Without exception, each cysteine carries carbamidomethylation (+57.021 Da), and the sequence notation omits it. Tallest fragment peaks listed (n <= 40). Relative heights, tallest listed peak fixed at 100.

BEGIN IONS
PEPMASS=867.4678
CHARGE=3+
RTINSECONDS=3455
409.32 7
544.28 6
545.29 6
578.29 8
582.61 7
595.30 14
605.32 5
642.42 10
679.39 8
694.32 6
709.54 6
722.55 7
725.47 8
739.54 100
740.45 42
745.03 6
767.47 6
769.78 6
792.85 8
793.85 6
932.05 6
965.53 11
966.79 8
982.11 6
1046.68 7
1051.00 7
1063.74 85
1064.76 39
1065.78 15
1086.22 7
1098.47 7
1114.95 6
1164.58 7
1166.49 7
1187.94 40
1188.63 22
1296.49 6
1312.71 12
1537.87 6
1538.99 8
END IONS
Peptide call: LIFGANEVVWGSNKPVKPPLQER + a sodium ion in place of a proton (+21.982 Da) (site open)
Certainty: 0.40
Assignments: y4+ (545.29), y5+ (642.42), y6-NH3+ (722.55), y13++ (725.47), y6+ (739.54), y6+ 13C (740.45), b7+ (767.47), b14++ (769.78), b9+ (965.53), y8+ (966.79), y9-NH3+ (1046.68), y9+ (1063.74), y9+ 13C (1064.76), y21++ (1187.94), b14+ (1537.87)

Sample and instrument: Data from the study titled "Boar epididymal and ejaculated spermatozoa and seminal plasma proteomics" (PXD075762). The sample was obtained from Sus scrofa domesticus. Recorded for this sample: strain: Pietrain; material: epididymal spermatozoa; health: mature fertile; fraction: gel band 15; extract: SDS extraction, SDS-PAGE in-gel tryptic digest. Peptides were generated by digestion with trypsin. Spectra from LTQ Orbitrap Velos, fragmentation method CID. Fragment m/z values are accurate only to about 0.5.